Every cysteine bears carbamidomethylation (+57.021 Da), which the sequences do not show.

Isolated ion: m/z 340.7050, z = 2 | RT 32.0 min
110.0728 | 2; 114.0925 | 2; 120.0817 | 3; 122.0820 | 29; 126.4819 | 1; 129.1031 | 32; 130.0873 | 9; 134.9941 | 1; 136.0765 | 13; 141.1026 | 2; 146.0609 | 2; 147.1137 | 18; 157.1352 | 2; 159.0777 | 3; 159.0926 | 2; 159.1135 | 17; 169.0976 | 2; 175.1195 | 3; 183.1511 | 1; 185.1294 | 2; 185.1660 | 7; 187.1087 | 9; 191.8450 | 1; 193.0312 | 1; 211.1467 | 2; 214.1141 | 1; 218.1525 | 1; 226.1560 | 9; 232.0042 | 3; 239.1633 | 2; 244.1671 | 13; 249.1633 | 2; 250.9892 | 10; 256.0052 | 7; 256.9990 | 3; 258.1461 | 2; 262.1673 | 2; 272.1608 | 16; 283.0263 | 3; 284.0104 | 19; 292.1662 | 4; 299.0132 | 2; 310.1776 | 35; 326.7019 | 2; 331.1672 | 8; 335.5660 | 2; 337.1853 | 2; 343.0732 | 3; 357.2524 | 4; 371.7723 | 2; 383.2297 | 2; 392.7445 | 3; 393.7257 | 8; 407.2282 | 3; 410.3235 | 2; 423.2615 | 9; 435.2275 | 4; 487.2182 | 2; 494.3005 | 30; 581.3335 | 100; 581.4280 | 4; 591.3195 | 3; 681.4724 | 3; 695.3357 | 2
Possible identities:
1) VSALYK | confident, 98%
PTMs: none; Chemical formula: C32H53N7O9; Calculated mass: 679.3905 Da; Precursor error: +7.3 ppm
Fragment ions: 129.1031 y1-H2O, 130.0873 y1-NH3, 136.0765 Y immonium, 147.1137 y1, 157.1352 AL-CO internal, 159.0777 SA internal, 159.1135 a2, 169.0976 b2-H2O, 185.1294 AL internal, 187.1087 b2, 258.1461 b3, 272.1608 SAL internal, 292.1662 y2-H2O, 310.1776 y2, 423.2615 y3, 435.2275 SALY internal, 494.3005 y4, 581.3335 y5

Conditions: Derived from Homo sapiens. The sample was digested using trypsin. Frag. method: HCD.